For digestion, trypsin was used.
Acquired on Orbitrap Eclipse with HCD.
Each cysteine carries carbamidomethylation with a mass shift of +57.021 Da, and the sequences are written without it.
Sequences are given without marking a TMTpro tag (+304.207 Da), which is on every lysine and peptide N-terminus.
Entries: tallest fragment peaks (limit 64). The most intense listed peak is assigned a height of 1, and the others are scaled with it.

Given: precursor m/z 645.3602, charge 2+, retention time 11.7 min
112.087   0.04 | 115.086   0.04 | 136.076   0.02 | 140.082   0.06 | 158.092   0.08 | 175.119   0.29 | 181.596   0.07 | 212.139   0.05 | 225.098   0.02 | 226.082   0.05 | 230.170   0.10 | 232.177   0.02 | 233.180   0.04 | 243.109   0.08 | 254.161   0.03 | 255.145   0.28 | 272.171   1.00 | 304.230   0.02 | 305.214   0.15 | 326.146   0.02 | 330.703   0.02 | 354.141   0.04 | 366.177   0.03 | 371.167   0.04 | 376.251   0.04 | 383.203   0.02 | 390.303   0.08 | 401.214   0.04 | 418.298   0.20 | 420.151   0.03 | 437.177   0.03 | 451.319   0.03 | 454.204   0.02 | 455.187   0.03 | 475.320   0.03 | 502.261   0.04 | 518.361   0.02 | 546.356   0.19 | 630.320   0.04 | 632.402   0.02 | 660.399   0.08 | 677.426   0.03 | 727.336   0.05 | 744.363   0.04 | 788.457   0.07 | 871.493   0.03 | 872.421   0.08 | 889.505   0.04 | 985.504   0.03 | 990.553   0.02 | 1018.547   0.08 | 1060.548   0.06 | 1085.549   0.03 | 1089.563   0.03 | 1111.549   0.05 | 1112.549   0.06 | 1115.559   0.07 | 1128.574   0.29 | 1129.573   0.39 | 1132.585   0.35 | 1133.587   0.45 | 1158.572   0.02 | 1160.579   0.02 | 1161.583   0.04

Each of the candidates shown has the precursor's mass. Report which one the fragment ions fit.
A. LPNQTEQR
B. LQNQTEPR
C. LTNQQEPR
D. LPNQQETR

Answer: B
Matched b and y fragment ions: 3 for A, 13 for B, 7 for C and 3 for D.

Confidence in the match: confident, 99%
Fragment assignments: 112.09 -> immonium R-NH3, 158.09 -> y1-NH3, 175.12 -> y1, 243.11 -> internal-QN, 254.16 -> y2-H2O, 255.15 -> y2-NH3, 272.17 -> y2, 305.21 -> intact tag, 371.17 -> internal-QNQ, 383.20 -> y3-H2O, 390.30 -> a1, 401.21 -> y3, 418.30 -> b1, 502.26 -> y4, 518.36 -> a2, 546.36 -> b2, 630.32 -> y5, 632.40 -> a3, 660.40 -> b3, 727.34 -> y6-NH3, 744.36 -> y6, 788.46 -> b4, 871.49 -> b5-H2O, 872.42 -> y7, 889.51 -> b5, 990.55 -> a6, 1018.55 -> b6